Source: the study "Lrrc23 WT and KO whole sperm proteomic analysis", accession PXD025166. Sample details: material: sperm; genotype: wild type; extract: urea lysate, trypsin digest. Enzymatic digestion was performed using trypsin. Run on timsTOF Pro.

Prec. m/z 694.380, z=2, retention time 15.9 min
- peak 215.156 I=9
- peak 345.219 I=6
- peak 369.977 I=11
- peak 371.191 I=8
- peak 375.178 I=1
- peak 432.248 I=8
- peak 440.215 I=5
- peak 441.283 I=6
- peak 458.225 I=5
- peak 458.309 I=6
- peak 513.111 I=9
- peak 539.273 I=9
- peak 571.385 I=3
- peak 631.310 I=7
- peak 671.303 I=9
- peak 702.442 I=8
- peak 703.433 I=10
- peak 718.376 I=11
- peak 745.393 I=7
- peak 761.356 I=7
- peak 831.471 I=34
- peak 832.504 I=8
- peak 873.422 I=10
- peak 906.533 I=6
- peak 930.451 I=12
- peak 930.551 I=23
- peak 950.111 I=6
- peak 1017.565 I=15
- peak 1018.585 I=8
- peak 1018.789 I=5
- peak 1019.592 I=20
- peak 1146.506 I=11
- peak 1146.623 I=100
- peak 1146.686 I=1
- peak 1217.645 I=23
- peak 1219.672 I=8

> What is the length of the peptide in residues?
It contains 12 residues.

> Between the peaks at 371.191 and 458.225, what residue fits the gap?
The residue matching the gap of 87.034 is serine (S), residue mass 87.032.

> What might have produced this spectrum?
(+57.02)-IAESVEMLILGR, 85%; or anything else, 15%

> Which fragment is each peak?
345.22,y3
371.19,b3
440.22,b4-H2O
441.28,y4-NH3
458.23,b4
458.31,y4
539.27,b5-H2O
571.39,y5
702.44,y6
831.47,y7
930.45,b8
930.55,y8
1017.57,y9
1146.62,y10
1217.65,y11

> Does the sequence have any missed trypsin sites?
The peptide contains none.

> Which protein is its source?
Solute carrier family 2, facilitated glucose transporter member 3 (Slc2a3, P32037), residues 113 to 124.

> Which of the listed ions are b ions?
b3, b4 and b8.